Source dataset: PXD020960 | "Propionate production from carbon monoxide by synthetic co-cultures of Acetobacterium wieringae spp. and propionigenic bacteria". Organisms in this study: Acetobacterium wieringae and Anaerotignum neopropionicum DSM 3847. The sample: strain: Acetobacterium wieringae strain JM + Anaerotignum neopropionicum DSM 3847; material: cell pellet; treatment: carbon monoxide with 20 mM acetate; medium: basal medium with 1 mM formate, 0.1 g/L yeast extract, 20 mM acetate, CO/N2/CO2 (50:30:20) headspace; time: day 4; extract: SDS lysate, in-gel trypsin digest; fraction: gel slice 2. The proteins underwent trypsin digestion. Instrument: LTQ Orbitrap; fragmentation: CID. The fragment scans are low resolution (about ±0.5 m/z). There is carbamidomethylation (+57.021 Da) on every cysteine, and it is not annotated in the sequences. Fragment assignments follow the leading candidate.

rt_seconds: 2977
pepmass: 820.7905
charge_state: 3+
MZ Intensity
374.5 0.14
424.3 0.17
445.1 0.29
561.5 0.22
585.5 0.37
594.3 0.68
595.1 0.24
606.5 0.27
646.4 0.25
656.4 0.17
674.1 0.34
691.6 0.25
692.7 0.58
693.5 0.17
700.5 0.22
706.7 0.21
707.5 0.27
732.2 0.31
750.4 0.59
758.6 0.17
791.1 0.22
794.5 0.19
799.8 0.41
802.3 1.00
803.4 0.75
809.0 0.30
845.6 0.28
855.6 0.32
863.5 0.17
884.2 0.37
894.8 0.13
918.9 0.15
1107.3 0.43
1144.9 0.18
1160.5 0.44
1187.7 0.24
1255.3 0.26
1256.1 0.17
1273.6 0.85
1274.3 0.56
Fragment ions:
y5: 606.5
y7: 750.4
y8: 863.5
y11: 1187.7
y11++: 594.3
b12: 1160.5
b13: 1273.6
b16++: 799.8
b22++: 1107.3
y8-H2O: 845.6
y13-H2O++: 691.6
y13++ or a8: 700.5
Best hit: VVGSGINTYLGVIPQVLGSPNFTK (confidence 90%)
Modifications: none | Chemical formula: C113H182N28O33 | Precursor error: +2.9 ppm | Cleavages seen: 6 of 23 | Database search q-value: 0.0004